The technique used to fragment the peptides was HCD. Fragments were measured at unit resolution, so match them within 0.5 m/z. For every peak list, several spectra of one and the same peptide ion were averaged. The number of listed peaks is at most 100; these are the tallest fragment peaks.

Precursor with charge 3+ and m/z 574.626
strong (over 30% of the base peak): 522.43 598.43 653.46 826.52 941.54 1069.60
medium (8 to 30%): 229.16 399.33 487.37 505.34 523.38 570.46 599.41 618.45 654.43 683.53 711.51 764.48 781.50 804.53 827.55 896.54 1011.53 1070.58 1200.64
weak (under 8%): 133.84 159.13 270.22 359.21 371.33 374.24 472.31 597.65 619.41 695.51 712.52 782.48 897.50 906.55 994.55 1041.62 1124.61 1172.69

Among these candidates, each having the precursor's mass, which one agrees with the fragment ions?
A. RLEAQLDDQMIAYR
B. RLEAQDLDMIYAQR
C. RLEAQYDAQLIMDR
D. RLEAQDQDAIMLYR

Answer: A (RLEAQLDDQMIAYR). The matched b and y ions number 14 for A, 10 for B, 4 for C and 7 for D.

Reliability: high, 99%
Fragment ions: b2 270.22 | a3 371.33 | b3 399.33 | y4-NH3 505.34 | y4 522.43 | y4 iso1 523.38 | a5 570.46 | b5 598.43 | b5 iso1 599.41 | y5 653.46 | y5 iso1 654.43 | a6 683.53 | b6 711.51 | b6 iso1 712.52 | y6-NH3 764.48 | y6 781.50 | y6 iso1 782.48 | b7 826.52 | b7 iso1 827.55 | y7 896.54 | y7 iso1 897.50 | b8 941.54 | y8-NH3 994.55 | y8 1011.53 | b9 1069.60 | b9 iso1 1070.58 | y9 1124.61 | b10 1200.64